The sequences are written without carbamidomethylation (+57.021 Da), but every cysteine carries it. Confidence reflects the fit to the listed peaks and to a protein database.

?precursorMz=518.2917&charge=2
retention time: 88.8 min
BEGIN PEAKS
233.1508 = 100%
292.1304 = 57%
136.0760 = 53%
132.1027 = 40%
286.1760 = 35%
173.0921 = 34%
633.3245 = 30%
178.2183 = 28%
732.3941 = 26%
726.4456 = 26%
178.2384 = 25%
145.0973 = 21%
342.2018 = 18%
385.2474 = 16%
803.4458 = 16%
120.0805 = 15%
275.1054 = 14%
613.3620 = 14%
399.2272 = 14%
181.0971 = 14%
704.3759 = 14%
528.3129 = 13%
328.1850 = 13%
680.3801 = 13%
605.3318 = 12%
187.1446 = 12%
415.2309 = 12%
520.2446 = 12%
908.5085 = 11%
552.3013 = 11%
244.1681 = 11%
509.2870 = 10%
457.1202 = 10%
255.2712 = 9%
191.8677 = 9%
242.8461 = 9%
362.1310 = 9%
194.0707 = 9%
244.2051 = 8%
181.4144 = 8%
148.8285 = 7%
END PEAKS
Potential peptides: {"YQLDLVATL": "near certain, 99%"}
Modifications: none; Chemical formula: C48H78N10O15; Bond coverage: 6 of 8; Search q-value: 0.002
Ion assignments: 132.1027 y1, 136.0760 Imm-Y, 145.0973 int. AT-28, 173.0921 int. AT, 233.1508 y2, 275.1054 b2-17, 286.1760 y3-18, 292.1304 b2, 342.2018 int. LDL, 385.2474 y4-18, 399.2272 int. DLVA, 509.2870 p-18^2+, 520.2446 b4, 605.3318 a5, 613.3620 y6-18, 633.3245 b5, 726.4456 y7-18, 732.3941 b6, 803.4458 b7

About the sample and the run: Enzymatic digestion was performed using trypsin. Instrument = Orbitrap Fusion Lumos; fragmentation = HCD.